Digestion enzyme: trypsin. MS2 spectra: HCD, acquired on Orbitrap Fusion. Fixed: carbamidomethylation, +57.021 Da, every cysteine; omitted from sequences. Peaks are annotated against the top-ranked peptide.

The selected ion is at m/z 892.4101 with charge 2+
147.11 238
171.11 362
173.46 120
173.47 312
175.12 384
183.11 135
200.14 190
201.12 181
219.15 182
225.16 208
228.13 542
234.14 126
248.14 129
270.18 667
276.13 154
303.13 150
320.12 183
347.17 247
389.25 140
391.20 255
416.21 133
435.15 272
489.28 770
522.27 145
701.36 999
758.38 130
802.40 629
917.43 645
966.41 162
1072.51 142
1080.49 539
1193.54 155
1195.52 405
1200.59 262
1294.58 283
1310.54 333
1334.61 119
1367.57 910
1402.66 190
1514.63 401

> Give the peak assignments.
175.12 is y1, 489.28 is y5, 701.36 is y7, 802.40 is y8, 917.43 is y9, 1080.49 is y10, 1195.52 is y11, 1310.54 is y12, 1367.57 is y13, 1514.63 is y14, 171.11 is b2, 270.18 is b3, 320.12 is internal FGD, 435.15 is internal FGDD

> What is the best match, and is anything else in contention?
LGVFGDDYDTPDGTGVR (very strong, 99%)